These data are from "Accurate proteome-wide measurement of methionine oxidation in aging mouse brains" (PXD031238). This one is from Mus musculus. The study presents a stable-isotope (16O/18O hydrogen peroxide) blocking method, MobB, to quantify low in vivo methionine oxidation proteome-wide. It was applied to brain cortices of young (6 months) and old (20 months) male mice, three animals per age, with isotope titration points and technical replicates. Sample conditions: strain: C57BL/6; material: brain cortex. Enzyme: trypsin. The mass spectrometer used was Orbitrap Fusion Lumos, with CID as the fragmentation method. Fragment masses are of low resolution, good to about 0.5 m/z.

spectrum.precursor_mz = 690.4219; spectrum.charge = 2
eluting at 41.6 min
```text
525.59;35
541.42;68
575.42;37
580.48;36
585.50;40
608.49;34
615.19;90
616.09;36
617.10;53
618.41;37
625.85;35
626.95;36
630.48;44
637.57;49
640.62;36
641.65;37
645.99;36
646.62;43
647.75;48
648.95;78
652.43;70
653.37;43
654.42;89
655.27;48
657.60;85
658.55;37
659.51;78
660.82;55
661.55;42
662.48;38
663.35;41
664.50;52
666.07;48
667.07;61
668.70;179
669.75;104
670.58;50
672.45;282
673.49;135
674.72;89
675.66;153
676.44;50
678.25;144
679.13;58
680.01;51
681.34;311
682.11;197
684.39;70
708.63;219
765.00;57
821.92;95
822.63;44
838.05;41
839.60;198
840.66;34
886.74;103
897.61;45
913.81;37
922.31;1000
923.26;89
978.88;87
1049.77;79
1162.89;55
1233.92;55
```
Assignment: RLQEALQPILAK
Confidence: 90%
Monoisotopic mass: 1378.8296 Da; Error: -0.3 ppm; Matched intensity: 15%; Cleavages seen: 4 of 11; Protein match: Regulator of G-protein signaling 14 (Rgs14, P97492); Taxon: Mus musculus; Precursor neutral mass: 1378.829 Da
Explained peaks: y_5 541.42 | b_7 839.60 | b_9 +PI 1049.77 | b_10 +L 1162.89 | b_11 +A 1233.92 | b_5-H2O 580.48 | b_7-NH3 822.63 | parent-H2O++ 681.34 | b_7 isotope 840.66